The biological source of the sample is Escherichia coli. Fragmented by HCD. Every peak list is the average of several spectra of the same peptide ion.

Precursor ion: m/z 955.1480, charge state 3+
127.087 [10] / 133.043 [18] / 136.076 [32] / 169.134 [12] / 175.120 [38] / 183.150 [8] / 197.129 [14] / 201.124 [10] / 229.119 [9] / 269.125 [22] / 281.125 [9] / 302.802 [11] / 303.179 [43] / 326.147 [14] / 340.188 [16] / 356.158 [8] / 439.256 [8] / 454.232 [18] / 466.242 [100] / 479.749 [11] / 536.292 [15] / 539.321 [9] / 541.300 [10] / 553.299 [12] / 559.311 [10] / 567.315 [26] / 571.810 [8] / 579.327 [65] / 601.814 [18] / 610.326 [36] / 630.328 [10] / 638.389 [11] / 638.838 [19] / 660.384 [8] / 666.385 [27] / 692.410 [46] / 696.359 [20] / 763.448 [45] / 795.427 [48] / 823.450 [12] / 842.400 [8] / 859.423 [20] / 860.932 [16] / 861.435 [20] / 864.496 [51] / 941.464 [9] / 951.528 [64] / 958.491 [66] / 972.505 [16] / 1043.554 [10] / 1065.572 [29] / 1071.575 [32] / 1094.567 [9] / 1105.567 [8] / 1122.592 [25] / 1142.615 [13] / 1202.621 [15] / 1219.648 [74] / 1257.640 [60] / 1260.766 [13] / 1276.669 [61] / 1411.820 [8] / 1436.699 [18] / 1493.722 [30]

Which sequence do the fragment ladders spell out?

The uncharged mass of the precursor at m/z 955.1480 (3+) is 2862.422 Da.

y ladder from the C-terminus, baseline water + proton = 19.018:
y1 175.120: +156.102 = R
y2 303.179: +128.059 = Q
y3 466.242: +163.063 = Y
y4 579.327: +113.085 = L/I
y5 692.410: +113.083 = L/I
y6 763.448: +71.038 = A
y7 864.496: +101.048 = T
y8 951.528: +87.032 = S
y9 1065.572: +114.044 = N
y10 1122.592: +57.020 = G
y11 1219.648: +97.056 = P
y12 1276.669: +57.021 = G
y 1436.699: +160.030 = a gap, perhaps C + G
y 1493.722: +57.023 = G
Spacing between the final y ion and MH+: 1369.71 = a gap that this step does not resolve

b series, N-terminal end first, starting from the mass of a proton (1.007):
b2 197.129: +196.122 = a gap, perhaps P + V
b4 439.256: +242.127 = a gap, perhaps E + L/I, or K + N
b5 553.299: +114.043 = N
b6 666.385: +113.086 = L/I
b7 795.427: +129.042 = E
b8 958.491: +163.064 = Y
b9 1071.575: +113.084 = L/I
b10 1142.615: +71.040 = A
b11 1257.640: +115.025 = D

Between the cleavages of b 1257.640 and y 1493.722, by the precursor mass: 113.07 = L/I

So far the sequence reads <gap 196.122><gap 242.127>NLEYLADLG<gap 160.030>GPGNSTALLYQR, with masses in place of the unread parts. Any L could be I.

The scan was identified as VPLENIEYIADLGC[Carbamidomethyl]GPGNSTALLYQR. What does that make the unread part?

196.122 = VP (calculated 196.121)
242.127 = LE (calculated 242.127)
160.030 = C[Carbamidomethyl] (calculated 160.031)
The peptide's calculated mass is 2862.422 Da.

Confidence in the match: 99%
Assignments:
mz,ion
466.24,y3
1219.65,y11
958.49,b8
579.33,y4
951.53,y8
1276.67,y12
1257.64,b11
864.50,y7
795.43,b7
692.41,y5
763.45,y6
303.18,y2
175.12,y1
610.33,y11++
136.08,imm(Y)
1071.58,b9
1493.72,y14
1065.57,y9
666.39,b6
567.32,internal PLENI
1122.59,y10
269.13,internal PGN
696.36,internal PLENIE
638.84,y12++
1436.70,y13
454.23,internal PLEN
133.04,imm(C(cam))
601.81,y11-NH3++
340.19,internal PLE
1202.62,y11-NH3
326.15,internal GPGN
197.13,b2
1142.62,b10
553.30,b5
169.13,a2
638.39,a6
630.33,y12-NH3++
201.12,internal DL-CO
229.12,internal DL
941.46,b8-NH3
1105.57,y10-NH3
439.26,b4
356.16,internal PGNS